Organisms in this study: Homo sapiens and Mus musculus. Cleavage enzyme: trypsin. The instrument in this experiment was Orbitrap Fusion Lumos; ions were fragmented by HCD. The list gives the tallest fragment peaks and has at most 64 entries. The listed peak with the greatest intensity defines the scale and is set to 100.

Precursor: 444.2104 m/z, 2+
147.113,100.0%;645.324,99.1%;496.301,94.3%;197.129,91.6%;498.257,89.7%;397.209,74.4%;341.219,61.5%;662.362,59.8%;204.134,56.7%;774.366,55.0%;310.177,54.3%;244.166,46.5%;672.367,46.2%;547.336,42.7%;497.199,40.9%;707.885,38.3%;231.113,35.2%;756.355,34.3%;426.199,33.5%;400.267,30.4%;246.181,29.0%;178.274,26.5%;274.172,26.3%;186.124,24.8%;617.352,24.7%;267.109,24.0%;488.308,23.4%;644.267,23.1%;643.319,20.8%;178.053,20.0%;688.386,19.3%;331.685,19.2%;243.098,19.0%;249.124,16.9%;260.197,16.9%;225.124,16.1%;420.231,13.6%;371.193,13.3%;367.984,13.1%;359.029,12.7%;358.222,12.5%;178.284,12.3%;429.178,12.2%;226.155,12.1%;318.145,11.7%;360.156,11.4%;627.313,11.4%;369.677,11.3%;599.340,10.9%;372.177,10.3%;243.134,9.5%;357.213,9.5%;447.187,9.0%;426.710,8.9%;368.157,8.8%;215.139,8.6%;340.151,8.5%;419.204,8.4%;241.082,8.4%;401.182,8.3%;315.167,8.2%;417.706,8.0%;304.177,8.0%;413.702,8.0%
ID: [Acetyl]-AEFTSYK - 99%
Monoisotopic mass: 886.4072 Da; Precursor error: -1.1 ppm; Share of listed intensity explained: 29%; Bonds covered: 6 of 6; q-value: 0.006; Protein: Leucine zipper protein 1 (LUZP1, Q86V48); Organism: Homo sapiens; Measured neutral mass: 886.406 Da
Fragment annotation: y1+ = 147.113 | y5+ = 645.324 | y4+ = 498.257 | y3+ = 397.209 | y6+ = 774.366 | y2+ = 310.177 | y6-H2O+ = 756.355 | b2+ = 243.098 | y5-H2O+ = 627.313